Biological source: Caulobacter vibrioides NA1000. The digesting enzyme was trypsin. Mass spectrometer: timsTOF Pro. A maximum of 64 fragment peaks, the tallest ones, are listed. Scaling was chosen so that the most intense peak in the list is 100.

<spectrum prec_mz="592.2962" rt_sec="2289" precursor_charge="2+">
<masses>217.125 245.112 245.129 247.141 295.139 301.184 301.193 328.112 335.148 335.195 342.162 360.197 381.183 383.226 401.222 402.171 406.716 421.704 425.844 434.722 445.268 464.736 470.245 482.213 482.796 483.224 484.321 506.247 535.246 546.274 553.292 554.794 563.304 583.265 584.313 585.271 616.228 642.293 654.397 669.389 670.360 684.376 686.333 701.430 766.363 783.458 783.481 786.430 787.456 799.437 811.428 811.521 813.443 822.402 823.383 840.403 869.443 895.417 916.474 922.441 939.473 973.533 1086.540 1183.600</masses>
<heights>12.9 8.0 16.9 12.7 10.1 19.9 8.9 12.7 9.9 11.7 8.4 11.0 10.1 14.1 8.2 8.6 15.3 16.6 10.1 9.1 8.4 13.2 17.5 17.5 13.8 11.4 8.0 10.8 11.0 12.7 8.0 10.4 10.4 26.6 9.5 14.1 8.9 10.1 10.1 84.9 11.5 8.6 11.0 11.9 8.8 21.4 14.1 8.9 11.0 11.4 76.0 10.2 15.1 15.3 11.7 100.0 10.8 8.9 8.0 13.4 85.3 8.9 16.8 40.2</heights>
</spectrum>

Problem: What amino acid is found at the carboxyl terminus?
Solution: R, that is, arginine.

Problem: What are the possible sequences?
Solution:
#1 PFVGSLTFC(cam)R | almost certain

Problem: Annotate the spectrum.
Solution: {"y2 +C(cam)R": 335.148, "y3 +F": 482.213, "y4 +T": 583.265, "y7 +GSL": 840.403, "y8 +V": 939.473, "y8++": 470.245, "y9 +F": 1086.540, "b2 +PF": 245.129, "b4 +VG": 401.222, "y6-NH3": 766.363, "y7-H2O": 822.402, "y7-NH3": 823.383, "y8-NH3": 922.441, "b7-H2O": 684.376}

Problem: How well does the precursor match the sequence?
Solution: The theoretical value, m/z 592.3001, yields a relative error of -6.5 ppm.